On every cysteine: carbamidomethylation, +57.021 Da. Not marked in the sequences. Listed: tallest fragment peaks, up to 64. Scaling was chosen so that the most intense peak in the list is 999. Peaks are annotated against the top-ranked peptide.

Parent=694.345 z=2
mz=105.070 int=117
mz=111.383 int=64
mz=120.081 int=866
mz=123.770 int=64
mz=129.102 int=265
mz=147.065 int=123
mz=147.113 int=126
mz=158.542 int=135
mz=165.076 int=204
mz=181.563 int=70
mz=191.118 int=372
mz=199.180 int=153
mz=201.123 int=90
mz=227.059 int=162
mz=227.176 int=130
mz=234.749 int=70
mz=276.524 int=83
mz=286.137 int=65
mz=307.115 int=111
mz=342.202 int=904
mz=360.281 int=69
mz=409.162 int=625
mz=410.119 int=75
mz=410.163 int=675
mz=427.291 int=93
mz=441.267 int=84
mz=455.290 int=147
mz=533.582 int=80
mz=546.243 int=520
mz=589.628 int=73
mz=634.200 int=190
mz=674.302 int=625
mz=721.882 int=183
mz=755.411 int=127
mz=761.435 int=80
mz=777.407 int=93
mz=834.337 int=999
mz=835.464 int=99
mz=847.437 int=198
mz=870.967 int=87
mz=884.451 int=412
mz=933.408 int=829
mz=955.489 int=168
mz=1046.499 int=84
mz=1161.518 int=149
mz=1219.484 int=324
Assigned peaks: 199.180 is a2, 227.176 is b2, 342.202 is b3, 409.162 is y7-NH3++, 427.291 is a4, 455.290 is b4, 546.243 is y4, 674.302 is y6, 834.337 is y7, 933.408 is y8, 1046.499 is y9, 1161.518 is y10
Ranking:
  LLDIVCGAPNCR 99%
Modifications: only the fixed ones | Molecular formula: C57H98N18O18S2 | Monoisotopic mass: 1386.6748 Da | Share of listed intensity explained: 47% | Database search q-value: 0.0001 | Observed mass: 1386.675 Da | Order not shown by the fragments: G7-A8, P9-R12

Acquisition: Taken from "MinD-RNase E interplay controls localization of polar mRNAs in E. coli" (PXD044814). The analysed material came from Escherichia coli. The sample: strain: chi1488 (minicell-producing); material: minicells (cell poles); extract: anti-GFP pull-down of MS2-GFP-bound RNA, on-bead tryptic digest. Proteins were subjected to digestion with trypsin. Which instrument? Q Exactive Plus. Peaks come from MaxQuant's processed lists, in which most multiply charged fragments are given as 1+.